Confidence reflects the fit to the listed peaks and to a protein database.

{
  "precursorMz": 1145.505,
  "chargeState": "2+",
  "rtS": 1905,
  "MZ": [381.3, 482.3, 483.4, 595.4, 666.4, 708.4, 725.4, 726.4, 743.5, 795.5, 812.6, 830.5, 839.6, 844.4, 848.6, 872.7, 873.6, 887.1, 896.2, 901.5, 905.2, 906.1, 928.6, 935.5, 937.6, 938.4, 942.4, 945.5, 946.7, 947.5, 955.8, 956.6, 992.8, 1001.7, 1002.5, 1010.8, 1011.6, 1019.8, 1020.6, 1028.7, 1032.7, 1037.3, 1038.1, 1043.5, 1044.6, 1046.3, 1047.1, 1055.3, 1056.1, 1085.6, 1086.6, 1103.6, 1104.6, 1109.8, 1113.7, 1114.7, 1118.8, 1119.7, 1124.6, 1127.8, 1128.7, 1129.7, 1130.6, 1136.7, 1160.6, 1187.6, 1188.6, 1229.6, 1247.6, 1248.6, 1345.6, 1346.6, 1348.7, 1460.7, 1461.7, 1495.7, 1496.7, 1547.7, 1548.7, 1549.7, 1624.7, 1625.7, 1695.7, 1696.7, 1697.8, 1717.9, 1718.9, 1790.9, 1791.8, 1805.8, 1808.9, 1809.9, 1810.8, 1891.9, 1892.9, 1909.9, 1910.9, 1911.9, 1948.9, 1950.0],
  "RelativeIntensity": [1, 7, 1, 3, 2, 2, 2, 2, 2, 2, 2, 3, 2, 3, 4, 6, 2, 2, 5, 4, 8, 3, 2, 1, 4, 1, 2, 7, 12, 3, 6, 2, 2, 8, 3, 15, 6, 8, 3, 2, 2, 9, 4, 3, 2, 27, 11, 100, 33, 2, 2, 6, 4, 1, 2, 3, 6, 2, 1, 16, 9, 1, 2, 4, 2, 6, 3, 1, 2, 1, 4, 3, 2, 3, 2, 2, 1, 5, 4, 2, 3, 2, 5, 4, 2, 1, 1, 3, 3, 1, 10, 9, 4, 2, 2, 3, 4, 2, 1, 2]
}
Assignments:
482.3,y4
595.4,y5
666.4,y6
795.5,y7
942.4,y8
1043.5,y9
1187.6,y11
1345.6,y13
1460.7,y14
1547.7,y15
743.5,b9
830.5,b10
945.5,b11
1002.5,b12
1103.6,b13
1160.6,b14
1247.6,b15
1348.7,b16
1495.7,b17
1624.7,b18
1695.7,b19
1808.9,b20
1909.9,b21
725.4,b9-H2O
1085.6,b13-H2O
1229.6,b15-H2O
1790.9,b20-H2O
1136.7,precursor-H2O++
483.4,y4 isotope
1044.6,y9 isotope
1104.6,b13 isotope
1188.6,y11 isotope
1248.6,b15 isotope
1346.6,y13 isotope
1461.7,y14 isotope
1496.7,b17 isotope
1548.7,y15 isotope
1625.7,b18 isotope
1696.7,b19 isotope
1809.9,b20 isotope
1910.9,b21 isotope
Candidates:
* NGGLGSSGLSN[+0.9840]GTGSTM[+15.9949]EALTQAY [confident, 99%]
Molecular formula: C92H148N26O40S
Cleavages seen: 13 of 23
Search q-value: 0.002
Residues the ladder does not order: N1-L9, Q22-Y24

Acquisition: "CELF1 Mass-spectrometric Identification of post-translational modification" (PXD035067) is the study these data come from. The specimen is from Homo sapiens. Recorded for this sample: strain: MCF-10A; material: cells, GFP-CELF1 immunoprecipitate gel band; genotype: overexpression of GFP-tagged wild-type CELF1; extract: chymotrypsin digest. The protease used was chymotrypsin. Acquisition: CID on Orbitrap Fusion Lumos. Expect fragment mass errors of up to 0.5 m/z.